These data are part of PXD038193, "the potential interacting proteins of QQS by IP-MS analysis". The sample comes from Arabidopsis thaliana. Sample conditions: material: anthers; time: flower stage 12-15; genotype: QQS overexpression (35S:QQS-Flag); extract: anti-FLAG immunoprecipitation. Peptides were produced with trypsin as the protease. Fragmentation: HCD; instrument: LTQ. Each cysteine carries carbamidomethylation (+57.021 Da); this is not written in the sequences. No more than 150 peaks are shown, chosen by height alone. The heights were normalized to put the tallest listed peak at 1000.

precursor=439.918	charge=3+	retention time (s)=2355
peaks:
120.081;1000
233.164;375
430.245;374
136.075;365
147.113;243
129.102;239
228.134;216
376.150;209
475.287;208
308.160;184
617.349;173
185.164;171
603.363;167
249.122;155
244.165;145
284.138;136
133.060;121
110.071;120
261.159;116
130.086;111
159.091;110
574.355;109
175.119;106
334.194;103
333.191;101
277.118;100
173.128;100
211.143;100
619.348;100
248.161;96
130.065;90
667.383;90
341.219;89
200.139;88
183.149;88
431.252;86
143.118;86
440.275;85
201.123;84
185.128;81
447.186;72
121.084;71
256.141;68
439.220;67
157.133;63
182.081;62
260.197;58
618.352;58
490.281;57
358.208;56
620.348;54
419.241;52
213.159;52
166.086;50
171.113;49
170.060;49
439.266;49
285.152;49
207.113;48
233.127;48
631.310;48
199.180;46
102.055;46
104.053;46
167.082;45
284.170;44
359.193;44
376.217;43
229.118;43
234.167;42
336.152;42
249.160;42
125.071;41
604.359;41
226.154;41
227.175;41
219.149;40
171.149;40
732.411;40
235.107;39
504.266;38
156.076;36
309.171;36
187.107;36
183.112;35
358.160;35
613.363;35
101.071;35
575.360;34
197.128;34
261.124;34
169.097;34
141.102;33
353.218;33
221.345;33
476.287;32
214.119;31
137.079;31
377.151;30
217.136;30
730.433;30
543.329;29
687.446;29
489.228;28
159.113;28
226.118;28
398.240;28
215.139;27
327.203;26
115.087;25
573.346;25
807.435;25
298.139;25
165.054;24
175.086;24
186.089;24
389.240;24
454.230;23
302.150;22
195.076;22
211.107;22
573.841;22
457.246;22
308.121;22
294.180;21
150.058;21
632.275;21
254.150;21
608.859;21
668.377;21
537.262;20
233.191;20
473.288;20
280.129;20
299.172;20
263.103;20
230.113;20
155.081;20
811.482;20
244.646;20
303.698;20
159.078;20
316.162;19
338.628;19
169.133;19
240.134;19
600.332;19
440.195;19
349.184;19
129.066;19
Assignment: IAAPYDLVVQTK
Probability: 0.99
Runners-up: n/a
Formula: C61H100N14O18 | Calculated mass: 1316.7340 Da | Explained intensity: 18% | Bonds covered: 8 of 11 | Precursor neutral mass: 1316.732 Da
Annotated peaks:
ion	m/z
imm. Q	101.071
y1-H2O	129.102
y1-NH3	130.086
imm. Y	136.075
imm. Y isotope	137.079
y1	147.113
a2	157.133
b2	185.128
y2	248.161
b4	353.218
y3-H2O	358.208
y3-NH3	359.193
y3	376.217
y4	475.287
y4 isotope	476.287
y5	574.355
y5 isotope	575.360
b6	631.310
y6	687.446